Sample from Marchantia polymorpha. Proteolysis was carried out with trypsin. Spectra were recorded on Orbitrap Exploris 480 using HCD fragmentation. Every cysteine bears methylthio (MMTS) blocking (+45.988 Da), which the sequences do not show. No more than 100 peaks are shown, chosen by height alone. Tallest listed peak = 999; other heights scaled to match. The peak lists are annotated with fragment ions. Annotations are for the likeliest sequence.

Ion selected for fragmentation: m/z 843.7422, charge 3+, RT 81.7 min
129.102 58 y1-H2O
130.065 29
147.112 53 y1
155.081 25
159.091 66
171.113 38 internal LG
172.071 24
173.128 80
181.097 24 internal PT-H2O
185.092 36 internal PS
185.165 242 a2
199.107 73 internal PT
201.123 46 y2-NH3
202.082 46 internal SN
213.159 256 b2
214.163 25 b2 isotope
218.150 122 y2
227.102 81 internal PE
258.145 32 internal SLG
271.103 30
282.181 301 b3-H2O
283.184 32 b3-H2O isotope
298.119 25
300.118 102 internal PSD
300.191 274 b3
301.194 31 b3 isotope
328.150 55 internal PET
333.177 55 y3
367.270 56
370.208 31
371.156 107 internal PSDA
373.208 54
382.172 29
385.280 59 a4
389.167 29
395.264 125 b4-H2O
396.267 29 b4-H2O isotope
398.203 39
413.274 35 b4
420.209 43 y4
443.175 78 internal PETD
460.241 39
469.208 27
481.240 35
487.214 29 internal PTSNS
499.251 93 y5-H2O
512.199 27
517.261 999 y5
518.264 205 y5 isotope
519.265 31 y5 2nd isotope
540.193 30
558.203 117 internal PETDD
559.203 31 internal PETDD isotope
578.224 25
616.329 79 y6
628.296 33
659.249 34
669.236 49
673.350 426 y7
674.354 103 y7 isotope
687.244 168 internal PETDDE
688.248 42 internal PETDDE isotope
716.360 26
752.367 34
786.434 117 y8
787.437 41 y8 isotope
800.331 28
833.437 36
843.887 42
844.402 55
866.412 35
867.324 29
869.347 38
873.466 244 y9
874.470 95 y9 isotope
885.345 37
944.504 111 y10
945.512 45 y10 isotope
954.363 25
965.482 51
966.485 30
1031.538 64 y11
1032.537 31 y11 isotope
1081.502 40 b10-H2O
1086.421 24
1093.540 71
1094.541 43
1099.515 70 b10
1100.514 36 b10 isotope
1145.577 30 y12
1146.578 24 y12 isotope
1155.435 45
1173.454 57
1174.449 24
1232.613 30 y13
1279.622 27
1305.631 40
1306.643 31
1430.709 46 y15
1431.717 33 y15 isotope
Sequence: LVSLPETDDEPTSNSASLGVPSDAK
Match probability: 0.99
Monoisotopic mass: 2528.2130 Da | Order not shown by the fragments: L1-V2, P5-E10, P11-T12